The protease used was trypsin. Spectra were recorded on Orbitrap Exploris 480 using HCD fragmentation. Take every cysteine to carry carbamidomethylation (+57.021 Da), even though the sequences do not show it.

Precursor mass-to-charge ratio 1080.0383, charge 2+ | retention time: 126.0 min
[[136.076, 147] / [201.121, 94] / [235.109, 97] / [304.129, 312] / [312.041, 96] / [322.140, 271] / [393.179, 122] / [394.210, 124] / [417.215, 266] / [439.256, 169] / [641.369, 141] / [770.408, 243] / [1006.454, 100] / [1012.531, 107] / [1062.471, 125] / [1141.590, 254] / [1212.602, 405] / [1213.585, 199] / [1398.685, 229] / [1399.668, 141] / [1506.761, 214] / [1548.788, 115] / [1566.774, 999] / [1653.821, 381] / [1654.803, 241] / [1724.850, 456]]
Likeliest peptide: AYSIASPAWAEELEFFSIK 99%
Modifications: none
Molecular formula: C103H147N21O30
Intensity explained: 73%
Backbone bonds with an ion: 11 of 18
Precursor neutral mass: 2158.062 Da
Fragment assignments: 136.076 [Y immonium], 235.109 [b2], 304.129 [b3-H2O], 322.140 [b3], 417.215 [b4-H2O], 641.369 [y5], 770.408 [y6], 1012.531 [y8], 1141.590 [y9], 1212.602 [y10], 1398.685 [y11], 1548.788 [y13-H2O], 1566.774 [y13], 1653.821 [y14], 1724.850 [y15]